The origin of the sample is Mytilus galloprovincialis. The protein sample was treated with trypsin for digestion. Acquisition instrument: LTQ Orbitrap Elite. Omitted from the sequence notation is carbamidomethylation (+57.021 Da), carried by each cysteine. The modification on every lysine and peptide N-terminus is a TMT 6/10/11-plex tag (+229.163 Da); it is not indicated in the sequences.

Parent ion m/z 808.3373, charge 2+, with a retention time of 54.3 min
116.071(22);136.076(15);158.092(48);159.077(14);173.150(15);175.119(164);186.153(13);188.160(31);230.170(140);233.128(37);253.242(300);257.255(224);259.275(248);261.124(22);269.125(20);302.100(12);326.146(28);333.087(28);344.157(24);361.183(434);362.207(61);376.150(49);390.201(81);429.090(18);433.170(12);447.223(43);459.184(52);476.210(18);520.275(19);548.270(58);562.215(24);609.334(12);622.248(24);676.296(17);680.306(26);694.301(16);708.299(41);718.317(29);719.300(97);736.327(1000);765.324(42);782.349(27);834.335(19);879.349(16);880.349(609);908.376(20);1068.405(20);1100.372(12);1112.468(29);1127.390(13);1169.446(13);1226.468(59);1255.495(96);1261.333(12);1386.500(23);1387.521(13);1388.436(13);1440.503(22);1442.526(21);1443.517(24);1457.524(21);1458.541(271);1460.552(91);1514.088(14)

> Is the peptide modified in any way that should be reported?
No modification to report.

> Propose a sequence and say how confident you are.
  CGTCGDPYDGER, probability 0.99

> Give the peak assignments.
{"imm(Y)": 136.08, "y1-NH3+": 158.09, "GT internal": 159.08, "y1+": 175.12, "whole tag": 230.17, "PY-CO internal": 233.13, "PY internal": 261.12, "DGE internal": 302.10, "CGD internal": 333.09, "y3-NH3+": 344.16, "y3+": 361.18, "a1+": 362.21, "DPY internal": 376.15, "b1+": 390.20, "GDPY internal": 433.17, "b2+": 447.22, "y4-NH3+": 459.18, "y4+": 476.21, "a3+": 520.28, "b3+": 548.27, "PYDGE internal": 562.22, "y5-NH3+": 622.25, "a4+": 680.31, "b4+": 708.30, "y6-H2O+": 718.32, "y6-NH3+": 719.30, "y6+": 736.33, "b5+": 765.32, "y7-NH3+": 834.34, "b6+": 880.35, "y8+": 908.38, "y9+": 1068.41, "y10+": 1169.45, "y11+": 1226.47, "b9+": 1255.50}

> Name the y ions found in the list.
y1, y3, y4, y6, y8, y9, y10 and y11.

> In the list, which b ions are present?
b1, b2, b3, b4, b5, b6 and b9.